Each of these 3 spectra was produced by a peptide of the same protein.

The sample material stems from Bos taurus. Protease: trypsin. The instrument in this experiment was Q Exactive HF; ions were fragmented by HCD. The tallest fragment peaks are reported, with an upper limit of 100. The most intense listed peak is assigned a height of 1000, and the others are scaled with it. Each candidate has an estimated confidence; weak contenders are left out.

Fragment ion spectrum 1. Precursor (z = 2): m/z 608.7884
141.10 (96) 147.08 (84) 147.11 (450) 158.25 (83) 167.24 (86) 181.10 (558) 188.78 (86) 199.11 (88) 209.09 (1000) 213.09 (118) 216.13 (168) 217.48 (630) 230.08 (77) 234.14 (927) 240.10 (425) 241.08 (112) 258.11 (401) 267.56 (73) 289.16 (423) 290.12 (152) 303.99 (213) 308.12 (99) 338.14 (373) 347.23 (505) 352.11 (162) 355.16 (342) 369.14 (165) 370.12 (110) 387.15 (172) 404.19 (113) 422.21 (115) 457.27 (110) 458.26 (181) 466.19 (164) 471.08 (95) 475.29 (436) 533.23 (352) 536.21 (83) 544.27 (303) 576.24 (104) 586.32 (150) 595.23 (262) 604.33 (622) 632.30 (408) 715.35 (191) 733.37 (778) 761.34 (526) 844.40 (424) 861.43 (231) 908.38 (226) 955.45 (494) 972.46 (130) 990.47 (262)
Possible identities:
- EPEQEEQLSK (0.99)
Assigned peaks: 147.11 y1 | 199.11 a2 | 209.09 b2-H2O | 216.13 y2-H2O | 234.14 y2 | 240.10 int(EQ-H2O) | 258.11 int(EQ) | 338.14 b3-H2O | 347.23 y3 | 355.16 int(PEQ) | 369.14 int(EQE-H2O) | 387.15 int(EQE) | 422.21 y7-H2O++ | 457.27 y4-H2O | 458.26 y4-NH3 | 466.19 b4-H2O | 475.29 y4 | 544.27 y9++ | 586.32 y5-H2O | 595.23 b5-H2O | 604.33 y5 | 715.35 y6-H2O | 733.37 y6 | 844.40 y7-NH3 | 861.43 y7 | 972.46 y8-H2O | 990.47 y8

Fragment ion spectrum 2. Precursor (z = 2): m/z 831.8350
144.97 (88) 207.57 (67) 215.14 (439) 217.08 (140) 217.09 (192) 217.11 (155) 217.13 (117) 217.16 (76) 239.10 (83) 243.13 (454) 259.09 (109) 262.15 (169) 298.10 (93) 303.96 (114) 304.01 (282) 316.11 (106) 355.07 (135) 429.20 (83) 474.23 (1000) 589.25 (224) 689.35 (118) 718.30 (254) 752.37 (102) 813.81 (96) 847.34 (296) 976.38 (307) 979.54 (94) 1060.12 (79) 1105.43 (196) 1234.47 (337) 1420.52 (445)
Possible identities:
- LEGEEEEEEDPDRS (0.99)
Assigned peaks: 215.14 a2 | 243.13 b2 | 259.09 int(EE) | 262.15 y2 | 298.10 int(EGE-H2O) | 316.11 int(EGE) | 429.20 b4 | 474.23 y4 | 589.25 y5 | 718.30 y6 | 847.34 y7 | 976.38 y8 | 1105.43 y9 | 1234.47 y10 | 1420.52 y12

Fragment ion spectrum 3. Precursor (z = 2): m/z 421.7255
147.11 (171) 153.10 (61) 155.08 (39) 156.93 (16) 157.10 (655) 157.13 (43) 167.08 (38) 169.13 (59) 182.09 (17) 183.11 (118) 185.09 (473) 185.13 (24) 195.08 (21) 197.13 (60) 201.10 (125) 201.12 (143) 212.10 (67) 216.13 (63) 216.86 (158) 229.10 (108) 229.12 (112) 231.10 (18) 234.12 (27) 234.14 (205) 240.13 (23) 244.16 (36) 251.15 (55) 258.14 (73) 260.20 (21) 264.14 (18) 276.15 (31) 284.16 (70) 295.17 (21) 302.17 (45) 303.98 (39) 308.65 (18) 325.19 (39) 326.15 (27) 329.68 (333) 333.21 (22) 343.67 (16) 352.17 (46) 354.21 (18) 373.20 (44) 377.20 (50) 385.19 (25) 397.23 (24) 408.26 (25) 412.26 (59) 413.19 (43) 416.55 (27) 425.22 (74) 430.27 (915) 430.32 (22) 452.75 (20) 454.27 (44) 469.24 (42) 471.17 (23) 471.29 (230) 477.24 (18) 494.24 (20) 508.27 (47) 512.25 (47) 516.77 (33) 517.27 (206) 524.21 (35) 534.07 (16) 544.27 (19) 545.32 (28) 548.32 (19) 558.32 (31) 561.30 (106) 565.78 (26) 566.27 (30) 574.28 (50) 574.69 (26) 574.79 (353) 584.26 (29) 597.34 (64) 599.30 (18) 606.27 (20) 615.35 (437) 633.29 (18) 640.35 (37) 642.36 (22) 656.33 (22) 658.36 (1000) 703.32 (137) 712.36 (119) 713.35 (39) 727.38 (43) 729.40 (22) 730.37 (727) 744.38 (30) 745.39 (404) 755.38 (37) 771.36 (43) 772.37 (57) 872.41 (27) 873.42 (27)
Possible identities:
- PSPMPVSK (0.99)
Assigned peaks: 147.11 y1 | 157.10 a2 | 167.08 b2-H2O | 169.13 int(PV-CO) | 185.09 b2 | 197.13 int(PV) | 216.13 y2-H2O | 234.14 y2 | 264.14 b3-H2O | 284.16 int(PVS) | 326.15 int(PMP) | 329.68 y6++ | 333.21 y3 | 373.20 y7++ | 385.19 a4 | 412.26 y4-H2O | 413.19 b4 | 425.22 int(PMPV) | 430.27 y4 | 512.25 int(PMPVS) | 561.30 y5 | 640.35 y6-H2O | 658.36 y6 | 727.38 y7-H2O | 745.39 y7

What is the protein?
Chromogranin-A (CHGA, P05059).

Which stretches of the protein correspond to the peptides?
PSPMPVSK (47-54), EPEQEEQLSK (317-326), LEGEEEEEEDPDRS (350-363).

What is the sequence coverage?
7% coverage, from 32 of 449 residues.